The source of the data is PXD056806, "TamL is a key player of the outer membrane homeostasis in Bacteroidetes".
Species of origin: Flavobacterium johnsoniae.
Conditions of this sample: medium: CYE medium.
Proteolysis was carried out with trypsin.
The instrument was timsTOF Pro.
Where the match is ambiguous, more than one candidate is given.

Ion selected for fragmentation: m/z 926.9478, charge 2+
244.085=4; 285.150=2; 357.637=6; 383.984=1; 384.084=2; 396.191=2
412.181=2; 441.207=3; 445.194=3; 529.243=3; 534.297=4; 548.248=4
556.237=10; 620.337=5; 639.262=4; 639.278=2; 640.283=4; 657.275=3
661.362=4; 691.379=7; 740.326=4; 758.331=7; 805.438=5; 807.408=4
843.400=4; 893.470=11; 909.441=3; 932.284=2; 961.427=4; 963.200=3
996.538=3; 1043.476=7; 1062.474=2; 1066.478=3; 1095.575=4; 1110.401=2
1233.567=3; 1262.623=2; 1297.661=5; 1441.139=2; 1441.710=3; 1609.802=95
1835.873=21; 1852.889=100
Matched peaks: 620.34 is y6, 691.38 is y7 +A, 893.47 is y9 +TT, 1095.58 is y11 +TT, 1297.66 is y13 +TT, 1441.71 is y15 +GS, 1609.80 is y17 +PA, 412.18 is b4, 556.24 is b6 +GS, 657.28 is b7 +T, 758.33 is b8 +T, 1233.57 is b13, 639.28 is b7-H2O, 740.33 is b8-H2O, 1043.48 is b11-H2O, 1852.89 is precursor
Ranking:
- DQPAGSTTTTTTASGTTVR, probability 0.90
Chemical formula: C73H125N23O33
Precursor mass error: +0.0 ppm
Explained intensity: 71%
Protein match: Porin (Fjoh_1779, A5FJ03)
Protein positions: 72-90
Protein's organism: Flavobacterium johnsoniae
Peptide ends: one end was not made by the enzyme